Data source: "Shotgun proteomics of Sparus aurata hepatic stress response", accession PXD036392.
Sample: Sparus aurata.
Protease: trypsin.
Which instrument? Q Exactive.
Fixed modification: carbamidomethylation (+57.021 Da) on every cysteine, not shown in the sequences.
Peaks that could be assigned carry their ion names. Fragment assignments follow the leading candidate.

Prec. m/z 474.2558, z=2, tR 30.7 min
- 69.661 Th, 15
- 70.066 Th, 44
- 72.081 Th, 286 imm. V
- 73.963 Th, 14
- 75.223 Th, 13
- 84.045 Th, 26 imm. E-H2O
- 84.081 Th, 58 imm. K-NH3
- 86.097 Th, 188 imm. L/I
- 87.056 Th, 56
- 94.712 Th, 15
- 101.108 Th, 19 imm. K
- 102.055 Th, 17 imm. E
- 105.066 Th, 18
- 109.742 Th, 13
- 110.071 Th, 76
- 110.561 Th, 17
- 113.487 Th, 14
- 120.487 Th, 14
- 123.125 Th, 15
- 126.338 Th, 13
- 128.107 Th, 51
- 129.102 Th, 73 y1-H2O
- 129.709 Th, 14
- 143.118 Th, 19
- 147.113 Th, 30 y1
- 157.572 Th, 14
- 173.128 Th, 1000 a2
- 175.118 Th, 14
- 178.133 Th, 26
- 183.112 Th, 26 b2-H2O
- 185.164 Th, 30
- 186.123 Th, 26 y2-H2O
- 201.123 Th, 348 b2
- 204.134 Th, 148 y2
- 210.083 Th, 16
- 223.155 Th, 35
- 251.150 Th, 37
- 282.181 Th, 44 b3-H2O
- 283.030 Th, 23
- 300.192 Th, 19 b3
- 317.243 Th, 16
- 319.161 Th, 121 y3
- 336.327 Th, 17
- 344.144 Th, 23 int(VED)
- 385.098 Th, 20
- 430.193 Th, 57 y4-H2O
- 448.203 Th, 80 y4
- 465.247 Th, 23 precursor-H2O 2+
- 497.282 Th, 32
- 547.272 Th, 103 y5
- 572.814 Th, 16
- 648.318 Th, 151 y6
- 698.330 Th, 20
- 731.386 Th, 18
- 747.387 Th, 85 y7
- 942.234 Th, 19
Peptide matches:
* SIVTVEDGK - 0.99
Modified residues: none | Monoisotopic mass: 946.4971 Da | Mass error: -0.1 ppm | Share of listed intensity explained: 79% | Bonds covered: 7 of 8 | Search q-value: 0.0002 | Order not fixed by the main ion series: S1-I2